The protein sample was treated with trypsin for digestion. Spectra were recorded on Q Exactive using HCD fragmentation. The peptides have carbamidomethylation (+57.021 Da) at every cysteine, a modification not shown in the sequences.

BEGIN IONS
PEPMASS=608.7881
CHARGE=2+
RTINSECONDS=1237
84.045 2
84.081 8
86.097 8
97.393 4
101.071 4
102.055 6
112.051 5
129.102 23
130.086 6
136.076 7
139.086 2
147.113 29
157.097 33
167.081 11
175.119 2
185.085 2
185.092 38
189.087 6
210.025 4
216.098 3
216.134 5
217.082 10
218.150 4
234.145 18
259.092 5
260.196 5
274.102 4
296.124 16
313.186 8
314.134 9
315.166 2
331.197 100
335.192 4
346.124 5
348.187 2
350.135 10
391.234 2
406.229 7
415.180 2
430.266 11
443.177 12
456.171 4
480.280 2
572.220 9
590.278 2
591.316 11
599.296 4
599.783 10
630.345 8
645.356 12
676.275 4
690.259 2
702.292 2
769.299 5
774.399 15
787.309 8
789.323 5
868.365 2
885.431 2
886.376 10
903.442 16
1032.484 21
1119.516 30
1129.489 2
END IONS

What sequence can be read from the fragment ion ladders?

The precursor at m/z 608.7881 with charge 2+ has a neutral mass of 1215.562 Da.

The y series is read from the C-terminus and starts from water plus a proton (19.018):
y1 147.113: +128.095 = K
y2 234.145: +87.032 = S
y3 331.197: +97.052 = P
y4 430.266: +99.069 = V
y6 645.356: +215.090 = a gap consistent with N + T, or Q + S
y7 774.399: +129.043 = E
y8 903.442: +129.043 = E
y9 1032.484: +129.042 = E
y10 1119.516: +87.032 = S
What is left from the last y ion to MH+: 97.05 = P

From a start of one proton (1.007), the b ions read from the N-terminal end:
b2 185.092: +184.085 = a gap consistent with P + S
b3 314.134: +129.042 = E
b4 443.177: +129.043 = E
b5 572.220: +129.043 = E
b7 787.309: +215.089 = a gap consistent with N + T, or Q + S
b8 886.376: +99.067 = V
Spacing between the final b ion and MH+ minus water: 312.18 = a mass that would fit R + R

The steps fix PSEEE[215.089]VPSK, where a mass stands for residues that they leave open.

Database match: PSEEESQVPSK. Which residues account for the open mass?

- SQ: calculated 215.091, observed 215.089
Whole peptide: calculated 1215.562 Da, measured 1215.562.

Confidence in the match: 99%
Peak labels:
- 84.045: immonium E-18
- 84.081: immonium K-17
- 101.071: immonium Q
- 102.055: immonium E
- 129.102: y1-18
- 130.086: y1-17
- 147.113: y1
- 157.097: a2
- 167.081: b2-18
- 185.092: b2
- 189.087: internal-SE-28
- 216.098: internal-SQ
- 216.134: y2-18
- 217.082: internal-SE
- 234.145: y2
- 259.092: internal-EE
- 296.124: b3-18
- 313.186: y3-18
- 314.134: b3
- 315.166: internal-SQV
- 331.197: y3
- 346.124: internal-SEE
- 415.180: a4
- 430.266: y4
- 443.177: b4
- 572.220: b5
- 599.783: prec-18^2
- 645.356: y6
- 769.299: b7-18
- 774.399: y7
- 787.309: b7
- 868.365: b8-18
- 885.431: y8-18
- 886.376: b8
- 903.442: y8
- 1032.484: y9
- 1119.516: y10